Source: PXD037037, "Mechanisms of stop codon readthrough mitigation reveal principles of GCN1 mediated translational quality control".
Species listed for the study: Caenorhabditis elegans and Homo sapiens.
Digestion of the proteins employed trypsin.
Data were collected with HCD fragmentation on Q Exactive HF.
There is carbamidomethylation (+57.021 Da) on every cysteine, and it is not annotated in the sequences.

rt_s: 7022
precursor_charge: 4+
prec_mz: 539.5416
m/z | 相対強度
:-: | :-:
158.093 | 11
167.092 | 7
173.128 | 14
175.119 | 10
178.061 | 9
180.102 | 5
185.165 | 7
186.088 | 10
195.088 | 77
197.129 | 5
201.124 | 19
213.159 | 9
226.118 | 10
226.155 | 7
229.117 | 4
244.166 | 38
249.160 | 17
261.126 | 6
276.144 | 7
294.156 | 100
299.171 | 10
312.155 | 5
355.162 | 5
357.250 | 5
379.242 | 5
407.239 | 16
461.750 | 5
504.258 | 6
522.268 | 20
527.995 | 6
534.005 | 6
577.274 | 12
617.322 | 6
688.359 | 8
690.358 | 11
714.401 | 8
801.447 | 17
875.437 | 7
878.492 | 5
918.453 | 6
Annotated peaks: 158.09 is a2, 186.09 is b2, 226.16 is y2-18, 244.17 is y2, 299.17 is b3, 357.25 is y3, 461.75 is y8-17(2+), 714.40 is y6, 875.44 is b8
Hits:
#1 NALPDHVQIVEPQEEVLPK (confidence 90%)
Modifications: none
Theoretical neutral mass: 2154.1321 Da
Precursor mass error: +2.4 ppm
Intensity explained: 19%
Cleavages seen: 6 of 18
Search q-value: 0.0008
From protein: Small ribosomal subunit protein uS3 (rps-3, P48152)
Protein's organism: Caenorhabditis elegans